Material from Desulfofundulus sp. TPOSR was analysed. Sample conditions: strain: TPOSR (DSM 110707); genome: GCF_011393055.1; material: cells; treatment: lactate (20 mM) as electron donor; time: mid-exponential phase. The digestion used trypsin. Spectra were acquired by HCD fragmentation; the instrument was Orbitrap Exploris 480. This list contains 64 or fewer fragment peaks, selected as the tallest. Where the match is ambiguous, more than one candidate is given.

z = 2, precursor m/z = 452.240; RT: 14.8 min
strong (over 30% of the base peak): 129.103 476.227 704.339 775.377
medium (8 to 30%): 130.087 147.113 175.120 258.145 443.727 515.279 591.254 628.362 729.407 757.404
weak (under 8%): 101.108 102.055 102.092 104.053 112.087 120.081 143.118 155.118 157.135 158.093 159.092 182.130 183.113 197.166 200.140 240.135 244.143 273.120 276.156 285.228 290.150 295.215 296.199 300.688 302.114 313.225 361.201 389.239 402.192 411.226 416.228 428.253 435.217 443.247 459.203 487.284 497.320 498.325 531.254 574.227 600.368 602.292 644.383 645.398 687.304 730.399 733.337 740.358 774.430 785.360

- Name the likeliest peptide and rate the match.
  KALDWDR
Assignment confidence: 0.99
Close rivals: none close

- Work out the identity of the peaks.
  175.120  y1
290.150  y2
476.227  y3
591.254  y4
704.339  y5
775.377  y6
200.140  b2
313.225  b3
428.253  b4
158.093  y1-NH3
273.120  y2-NH3
459.203  y3-NH3
574.227  y4-NH3
182.130  b2-H2O
183.113  b2-NH3
295.215  b3-H2O
296.199  b3-NH3
411.226  b4-NH3
101.108  a1
285.228  a3
443.727  precursor-NH3²⁺
302.114  internal-DW
112.087  R-NH3 immonium
159.092  W immonium

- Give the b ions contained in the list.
  b2, b3 and b4.

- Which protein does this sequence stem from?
  Phosphomethylpyrimidine synthase (thiC, A0A6N7IUH6, Desulfofundulus thermobenzoicus), residues 377 to 383; the same sequence is also encoded elsewhere (other genes: 1).

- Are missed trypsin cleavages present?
  1, located after K1.